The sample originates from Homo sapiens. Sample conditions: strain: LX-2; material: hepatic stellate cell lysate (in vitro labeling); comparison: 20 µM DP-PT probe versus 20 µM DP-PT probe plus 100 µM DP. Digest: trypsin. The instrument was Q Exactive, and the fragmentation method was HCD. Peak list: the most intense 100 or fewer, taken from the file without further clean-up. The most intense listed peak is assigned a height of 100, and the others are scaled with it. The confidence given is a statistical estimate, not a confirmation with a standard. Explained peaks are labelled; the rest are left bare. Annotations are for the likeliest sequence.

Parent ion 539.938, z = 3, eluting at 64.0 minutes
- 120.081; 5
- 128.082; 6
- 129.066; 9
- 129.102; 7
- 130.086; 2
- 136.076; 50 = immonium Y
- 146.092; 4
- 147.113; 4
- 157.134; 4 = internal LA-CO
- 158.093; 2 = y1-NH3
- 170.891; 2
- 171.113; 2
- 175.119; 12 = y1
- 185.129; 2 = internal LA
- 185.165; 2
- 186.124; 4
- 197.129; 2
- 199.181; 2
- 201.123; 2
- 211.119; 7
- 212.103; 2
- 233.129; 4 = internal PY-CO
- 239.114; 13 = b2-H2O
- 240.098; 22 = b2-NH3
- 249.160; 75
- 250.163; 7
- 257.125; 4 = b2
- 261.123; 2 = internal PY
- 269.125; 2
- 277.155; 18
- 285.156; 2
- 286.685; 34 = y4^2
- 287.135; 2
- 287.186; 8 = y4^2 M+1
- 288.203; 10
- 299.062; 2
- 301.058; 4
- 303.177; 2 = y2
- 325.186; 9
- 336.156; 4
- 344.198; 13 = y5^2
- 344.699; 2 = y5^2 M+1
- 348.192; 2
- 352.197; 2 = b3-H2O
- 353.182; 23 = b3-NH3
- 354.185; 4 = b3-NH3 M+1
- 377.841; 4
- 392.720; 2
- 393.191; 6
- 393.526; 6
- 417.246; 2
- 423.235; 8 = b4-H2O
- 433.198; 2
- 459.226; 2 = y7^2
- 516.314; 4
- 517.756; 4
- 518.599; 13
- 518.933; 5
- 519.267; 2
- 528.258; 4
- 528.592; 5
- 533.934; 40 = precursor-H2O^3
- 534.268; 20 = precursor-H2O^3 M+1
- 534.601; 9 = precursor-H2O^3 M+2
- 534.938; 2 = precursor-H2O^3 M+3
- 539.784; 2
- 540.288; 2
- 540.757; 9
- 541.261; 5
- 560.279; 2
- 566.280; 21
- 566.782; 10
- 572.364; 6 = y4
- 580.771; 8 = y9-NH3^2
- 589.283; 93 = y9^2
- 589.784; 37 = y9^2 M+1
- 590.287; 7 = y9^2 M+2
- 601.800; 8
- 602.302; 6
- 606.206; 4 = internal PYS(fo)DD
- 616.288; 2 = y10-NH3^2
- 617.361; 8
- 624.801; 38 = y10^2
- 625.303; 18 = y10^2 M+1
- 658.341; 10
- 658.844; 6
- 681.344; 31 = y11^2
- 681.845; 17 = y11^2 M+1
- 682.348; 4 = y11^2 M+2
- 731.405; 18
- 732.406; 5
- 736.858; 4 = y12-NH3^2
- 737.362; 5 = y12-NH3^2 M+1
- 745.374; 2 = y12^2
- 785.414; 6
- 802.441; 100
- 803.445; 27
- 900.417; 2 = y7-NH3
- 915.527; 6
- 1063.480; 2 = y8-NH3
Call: QQLAPYS(fo)DDLRQR, probability 0.90
Mods: formylation on S7
Molecular formula: C68H108N22O24
Monoisotopic mass: 1616.7907 Da
Explained intensity: 53%
Neutral mass: 1616.792 Da